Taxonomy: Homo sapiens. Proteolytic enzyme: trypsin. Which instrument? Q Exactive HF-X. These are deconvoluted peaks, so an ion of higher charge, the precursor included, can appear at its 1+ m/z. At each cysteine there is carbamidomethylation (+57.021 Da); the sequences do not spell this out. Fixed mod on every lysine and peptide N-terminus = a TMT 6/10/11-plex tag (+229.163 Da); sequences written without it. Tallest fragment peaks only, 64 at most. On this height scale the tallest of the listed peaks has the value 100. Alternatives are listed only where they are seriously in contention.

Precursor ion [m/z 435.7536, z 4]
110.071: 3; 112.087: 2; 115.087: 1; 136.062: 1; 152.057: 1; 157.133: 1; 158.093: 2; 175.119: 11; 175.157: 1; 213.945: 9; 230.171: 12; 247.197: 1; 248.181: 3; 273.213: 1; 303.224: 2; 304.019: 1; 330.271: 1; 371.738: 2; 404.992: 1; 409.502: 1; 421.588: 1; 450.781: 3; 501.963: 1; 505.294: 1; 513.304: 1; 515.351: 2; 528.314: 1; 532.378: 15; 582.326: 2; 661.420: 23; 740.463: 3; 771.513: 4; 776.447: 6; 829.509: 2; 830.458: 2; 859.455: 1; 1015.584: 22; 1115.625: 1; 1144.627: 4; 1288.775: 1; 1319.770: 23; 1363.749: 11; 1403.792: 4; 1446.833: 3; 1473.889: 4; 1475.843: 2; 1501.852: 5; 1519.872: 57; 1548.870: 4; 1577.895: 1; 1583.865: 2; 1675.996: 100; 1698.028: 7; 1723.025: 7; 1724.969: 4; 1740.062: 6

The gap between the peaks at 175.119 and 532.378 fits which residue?
The difference is 357.259, which corresponds to lysine (K) with a TMT 6/10/11-plex tag, residue mass 357.258.

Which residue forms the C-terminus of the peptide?
Arginine, symbol R.

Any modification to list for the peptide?
Yes (oxidation on M2).

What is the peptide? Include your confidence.
TM(ox)KEDEKR (confidence 99%)

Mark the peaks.
112.09: imm. R-NH3 | 158.09: y1-NH3 | 175.12: y1 | 230.17: tag ion | 303.22: a1 | 421.59: y6³⁺ | 515.35: y2-NH3 | 532.38: y2 | 661.42: y3 | 771.51: b3-CH4SO | 776.45: y4 | 1015.58: b5-CH4SO | 1144.63: b6-CH4SO | 1548.87: b7-NH3

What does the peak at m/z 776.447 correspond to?
The signal at m/z 776.447 is annotated y4: the last 4 residues (DEKR), charge 1+.

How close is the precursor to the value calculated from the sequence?
A theoretical m/z of 435.7537 puts the error at -0.2 ppm.